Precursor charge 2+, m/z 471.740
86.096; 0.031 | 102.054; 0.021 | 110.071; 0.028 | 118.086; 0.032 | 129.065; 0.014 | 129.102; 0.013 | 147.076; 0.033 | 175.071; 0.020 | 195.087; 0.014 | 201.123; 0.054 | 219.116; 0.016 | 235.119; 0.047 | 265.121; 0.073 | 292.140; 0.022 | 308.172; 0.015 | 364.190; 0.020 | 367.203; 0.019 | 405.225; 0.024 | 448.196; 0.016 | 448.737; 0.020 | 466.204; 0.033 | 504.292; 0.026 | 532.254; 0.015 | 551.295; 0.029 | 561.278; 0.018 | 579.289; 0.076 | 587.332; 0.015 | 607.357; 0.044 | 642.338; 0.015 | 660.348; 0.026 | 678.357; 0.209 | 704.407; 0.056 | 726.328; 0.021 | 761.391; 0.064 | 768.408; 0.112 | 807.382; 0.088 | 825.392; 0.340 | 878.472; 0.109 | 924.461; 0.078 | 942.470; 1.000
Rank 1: SSPHGLVM(ox)V - secure, 99%
Formula: C40H67N11O13S | Monoisotopic mass: 941.4641 Da | Bonds covered: 5 of 8 | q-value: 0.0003 | Protein: Uncharacterized protein C3orf38 (C3orf38, Q5JPI3) | Position in protein: 226-234 | Organism: Homo sapiens | Order not fixed by the main ion series: P3-G5
Fragment ions:
y1	118.09
y2	265.12
y3	364.19
y7	768.41
b2	175.07
b5	466.20
b6	579.29
b7	678.36
b8	825.39
y2-CH4SO	201.12
y6-CH4SO	607.36
y7-CH4SO	704.41
b5-H2O	448.20
b6-H2O	561.28
b7-H2O	660.35
b8-CH4SO	761.39
b8-H2O	807.38
a2	147.08
a6	551.30
p	942.47
int. PHG	292.14
int. HGL	308.17
int. PHGL	405.23
int. PHGLV	504.29
Imm-L/I	86.10
Imm-H	110.07

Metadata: In terms of species, the sample is from Homo sapiens. The sample: run type: fraction series; strain: SK-N-MC expressing HLA-A*02:01; material: cells; health: Ewing sarcoma; treatment: untreated; extract: HLA class I peptides (bb7.2 immunoprecipitation); fraction: 10. Digestion: none; peptides measured without protease treatment. Spectra were acquired on Orbitrap Fusion.